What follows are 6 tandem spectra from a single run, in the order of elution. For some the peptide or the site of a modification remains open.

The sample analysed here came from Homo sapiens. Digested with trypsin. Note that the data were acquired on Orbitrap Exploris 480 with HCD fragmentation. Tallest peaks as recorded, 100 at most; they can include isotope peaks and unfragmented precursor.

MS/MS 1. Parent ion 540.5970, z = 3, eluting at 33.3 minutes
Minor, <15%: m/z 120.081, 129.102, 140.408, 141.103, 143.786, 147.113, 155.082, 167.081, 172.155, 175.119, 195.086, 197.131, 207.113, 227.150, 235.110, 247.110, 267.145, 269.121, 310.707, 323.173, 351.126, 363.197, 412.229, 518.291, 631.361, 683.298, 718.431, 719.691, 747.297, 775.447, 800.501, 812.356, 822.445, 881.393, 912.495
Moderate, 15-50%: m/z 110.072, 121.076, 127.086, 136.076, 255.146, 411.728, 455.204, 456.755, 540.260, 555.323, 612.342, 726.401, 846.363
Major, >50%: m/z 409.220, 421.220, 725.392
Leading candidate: GPNGEAGSAGPP[Oxidation]GPP[Oxidation]GLR
Confidence: 0.35
Close rivals: other (0.65)
Interpreted peaks: y1 +R = 175.12; y5 = 555.32; y6 +G = 612.34; y7 +P[Oxidation] = 725.39; y7++ = 363.20; y8 +P = 822.45; y8++ = 411.73; b2 +GP = 155.08; b3 +N = 269.12; a2 = 127.09; y8++ isotope = 412.23; y7 isotope = 726.40

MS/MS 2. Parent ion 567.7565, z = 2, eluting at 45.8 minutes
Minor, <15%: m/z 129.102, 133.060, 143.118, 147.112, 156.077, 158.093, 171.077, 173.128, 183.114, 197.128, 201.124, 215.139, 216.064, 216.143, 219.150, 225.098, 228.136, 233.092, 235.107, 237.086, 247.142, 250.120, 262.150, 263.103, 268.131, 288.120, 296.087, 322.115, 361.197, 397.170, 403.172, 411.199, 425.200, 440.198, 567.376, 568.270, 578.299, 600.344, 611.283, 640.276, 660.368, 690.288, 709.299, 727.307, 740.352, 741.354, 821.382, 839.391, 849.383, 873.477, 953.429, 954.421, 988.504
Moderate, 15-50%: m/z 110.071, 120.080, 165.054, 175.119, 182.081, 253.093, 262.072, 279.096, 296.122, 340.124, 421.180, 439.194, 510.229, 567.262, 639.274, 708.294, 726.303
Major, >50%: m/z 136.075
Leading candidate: DHSVAESLNY
Confidence: 0.99
Close rivals: none
Molecular formula: C48H71N13O19
Explained intensity: 61%
Stretches of unproven order: D1-H2
Interpreted peaks: y1 +Y = 182.08; y2 +N = 296.12; b2 +DH = 253.09; b3 +S = 340.12; b4 +V = 439.19; b5 +A = 510.23; b6 +E = 639.27; b7 +S = 726.30; b8 +L = 839.39; b9 +N = 953.43; y2-NH3 = 279.10; b3-H2O = 322.12; b4-H2O = 421.18; b7-H2O = 708.29; b8-H2O = 821.38; a2 = 225.10; a4 = 411.20; int. SL-CO = 173.13; int. SL-H2O = 183.11; int. SL = 201.12; int. LN = 228.14; int. AES = 288.12; imm(H) = 110.07; imm(Y) = 136.08; b4 isotope = 440.20; b6 isotope = 640.28; b7-H2O isotope = 709.30; b7 isotope = 727.31

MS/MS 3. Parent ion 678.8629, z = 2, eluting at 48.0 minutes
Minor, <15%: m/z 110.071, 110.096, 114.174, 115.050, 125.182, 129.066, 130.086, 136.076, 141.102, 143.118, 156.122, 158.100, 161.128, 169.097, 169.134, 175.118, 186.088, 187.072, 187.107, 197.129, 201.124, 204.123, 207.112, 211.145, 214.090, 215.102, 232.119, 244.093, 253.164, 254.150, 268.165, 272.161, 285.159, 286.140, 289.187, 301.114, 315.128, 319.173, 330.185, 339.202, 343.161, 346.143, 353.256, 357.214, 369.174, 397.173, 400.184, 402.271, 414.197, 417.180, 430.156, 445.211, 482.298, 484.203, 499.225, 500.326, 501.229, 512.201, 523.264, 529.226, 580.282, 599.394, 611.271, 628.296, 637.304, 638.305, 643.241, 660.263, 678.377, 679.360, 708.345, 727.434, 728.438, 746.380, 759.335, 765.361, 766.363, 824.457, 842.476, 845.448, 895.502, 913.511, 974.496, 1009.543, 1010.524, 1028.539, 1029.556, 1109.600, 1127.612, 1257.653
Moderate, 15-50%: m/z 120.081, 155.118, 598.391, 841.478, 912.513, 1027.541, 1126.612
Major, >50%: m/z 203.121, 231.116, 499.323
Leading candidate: not identified

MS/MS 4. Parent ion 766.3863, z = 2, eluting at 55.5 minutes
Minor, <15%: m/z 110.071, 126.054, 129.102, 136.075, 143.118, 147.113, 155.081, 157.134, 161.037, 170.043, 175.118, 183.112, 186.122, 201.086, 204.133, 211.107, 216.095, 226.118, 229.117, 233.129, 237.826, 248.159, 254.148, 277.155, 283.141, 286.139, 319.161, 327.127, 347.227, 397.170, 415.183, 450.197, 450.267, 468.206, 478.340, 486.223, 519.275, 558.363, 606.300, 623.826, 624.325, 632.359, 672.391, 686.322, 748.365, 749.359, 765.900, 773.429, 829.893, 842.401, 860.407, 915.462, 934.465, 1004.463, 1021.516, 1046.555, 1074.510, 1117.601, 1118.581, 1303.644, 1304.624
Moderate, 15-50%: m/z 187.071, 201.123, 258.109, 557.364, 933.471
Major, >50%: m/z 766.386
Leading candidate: unknown

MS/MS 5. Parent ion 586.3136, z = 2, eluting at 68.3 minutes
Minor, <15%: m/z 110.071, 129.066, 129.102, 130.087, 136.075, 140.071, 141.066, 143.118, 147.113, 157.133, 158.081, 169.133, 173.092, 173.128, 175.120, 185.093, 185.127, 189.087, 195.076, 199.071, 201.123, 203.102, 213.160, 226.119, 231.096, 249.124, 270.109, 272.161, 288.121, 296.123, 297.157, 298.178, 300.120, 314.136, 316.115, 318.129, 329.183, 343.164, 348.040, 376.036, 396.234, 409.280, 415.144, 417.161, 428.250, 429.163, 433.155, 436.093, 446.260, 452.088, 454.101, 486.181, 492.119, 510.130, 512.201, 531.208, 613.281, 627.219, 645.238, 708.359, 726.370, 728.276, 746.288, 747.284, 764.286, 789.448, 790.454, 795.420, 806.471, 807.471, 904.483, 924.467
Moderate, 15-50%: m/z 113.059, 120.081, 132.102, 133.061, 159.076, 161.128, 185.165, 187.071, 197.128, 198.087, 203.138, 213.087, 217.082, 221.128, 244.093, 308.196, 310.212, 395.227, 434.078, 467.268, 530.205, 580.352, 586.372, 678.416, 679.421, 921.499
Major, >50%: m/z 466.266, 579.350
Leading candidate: GEETPVIVGSAL
Confidence: 0.99
Close rivals: none
Molecular formula: C51H86N12O19
Explained intensity: 16%
Stretches of unproven order: G1-E2, P5-V6, V8-S10
Interpreted peaks: y1 +L = 132.10; y2 +A = 203.14; y5 +VGS = 446.26; b2 +GE = 187.07; b3 +E = 316.12; b4 +T = 417.16; b6 +PV = 613.28; b7 +I = 726.37; y2-H2O = 185.13; y3-H2O = 272.16; y4-H2O = 329.18; y5-H2O = 428.25; b7-H2O = 708.36; a2 = 159.08; a3 = 288.12

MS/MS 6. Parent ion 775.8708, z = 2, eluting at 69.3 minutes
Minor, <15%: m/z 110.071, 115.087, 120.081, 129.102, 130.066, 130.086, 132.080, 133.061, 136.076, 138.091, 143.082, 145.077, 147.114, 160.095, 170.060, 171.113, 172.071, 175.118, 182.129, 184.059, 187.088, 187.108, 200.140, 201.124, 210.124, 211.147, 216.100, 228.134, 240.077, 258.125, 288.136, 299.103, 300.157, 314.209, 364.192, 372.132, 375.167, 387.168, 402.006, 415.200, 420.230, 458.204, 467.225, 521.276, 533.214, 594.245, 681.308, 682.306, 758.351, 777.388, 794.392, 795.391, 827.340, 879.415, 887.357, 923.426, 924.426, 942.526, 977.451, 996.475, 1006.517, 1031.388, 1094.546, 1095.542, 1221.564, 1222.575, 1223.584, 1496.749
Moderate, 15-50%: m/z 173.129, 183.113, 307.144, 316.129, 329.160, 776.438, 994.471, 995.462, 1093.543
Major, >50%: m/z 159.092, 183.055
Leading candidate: AAWEVAEIC[Carbamidomethyl]TLC[Carbamidomethyl]K
Confidence: 0.99
Close rivals: none
Molecular formula: C67H107N17O21S2
Explained intensity: 51%
Stretches of unproven order: none
Interpreted peaks: y1 +K = 147.11; y2 +C[Carbamidomethyl] = 307.14; y3 +L = 420.23; y4 +T = 521.28; y5 +C[Carbamidomethyl] = 681.31; y6 +I = 794.39; y7 +E = 923.43; y8 +A = 994.47; y9 +V = 1093.54; y10 +E = 1222.58; b2 +AA = 143.08; b3 +W = 329.16; b4 +E = 458.20; y1-H2O = 129.10; y1-NH3 = 130.09; y8-NH3 = 977.45; a2 = 115.09; int. VA = 171.11; int. AW = 258.13; int. WE-CO = 288.14; int. EVA = 300.16; int. WE = 316.13; int. AWE = 387.17; int. WEV = 415.20; imm(W) = 159.09; imm(W) isotope = 160.10; y5 isotope = 682.31; y6 isotope = 795.39; y7 isotope = 924.43; y9 isotope = 1094.55; y9 2nd isotope = 1095.54; y10 isotope = 1223.58